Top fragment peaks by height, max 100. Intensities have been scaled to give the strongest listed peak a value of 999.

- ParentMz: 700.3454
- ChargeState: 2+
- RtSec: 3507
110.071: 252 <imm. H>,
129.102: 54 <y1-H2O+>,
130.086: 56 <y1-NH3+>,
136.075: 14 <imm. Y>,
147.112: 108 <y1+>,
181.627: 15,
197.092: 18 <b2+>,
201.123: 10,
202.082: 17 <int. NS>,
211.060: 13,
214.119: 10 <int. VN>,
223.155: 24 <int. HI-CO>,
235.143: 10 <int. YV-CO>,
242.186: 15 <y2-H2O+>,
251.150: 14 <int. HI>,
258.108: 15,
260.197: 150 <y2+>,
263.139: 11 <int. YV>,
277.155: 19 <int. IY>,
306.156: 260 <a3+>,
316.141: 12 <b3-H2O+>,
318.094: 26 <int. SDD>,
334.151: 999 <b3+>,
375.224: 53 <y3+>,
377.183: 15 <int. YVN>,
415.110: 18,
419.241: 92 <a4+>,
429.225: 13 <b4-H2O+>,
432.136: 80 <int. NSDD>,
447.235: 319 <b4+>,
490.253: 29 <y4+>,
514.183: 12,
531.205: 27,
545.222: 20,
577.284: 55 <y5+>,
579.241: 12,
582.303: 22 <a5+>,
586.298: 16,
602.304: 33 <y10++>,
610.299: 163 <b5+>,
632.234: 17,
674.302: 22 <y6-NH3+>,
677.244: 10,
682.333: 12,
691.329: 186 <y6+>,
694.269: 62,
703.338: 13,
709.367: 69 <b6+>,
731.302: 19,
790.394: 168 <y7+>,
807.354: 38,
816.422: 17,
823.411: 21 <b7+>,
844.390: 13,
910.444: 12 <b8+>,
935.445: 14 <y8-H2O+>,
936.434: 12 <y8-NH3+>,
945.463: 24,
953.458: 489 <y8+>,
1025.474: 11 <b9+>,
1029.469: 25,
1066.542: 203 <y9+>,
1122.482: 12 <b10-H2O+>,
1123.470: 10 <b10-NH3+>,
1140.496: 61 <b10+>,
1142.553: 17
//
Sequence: VN[Ammonia-loss]HIYVNSDDIK
P(correct): 0.75
Competing matches: other, 0.25

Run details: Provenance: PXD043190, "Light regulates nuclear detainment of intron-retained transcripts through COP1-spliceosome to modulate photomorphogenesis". Taxon: Arabidopsis thaliana. Sample conditions: genotype: DCS3 overexpression (HA tag); treatment: immunoprecipitation bait DCS3 (HA tag). Enzyme used for proteolysis: trypsin. Acquisition: HCD on Orbitrap Fusion.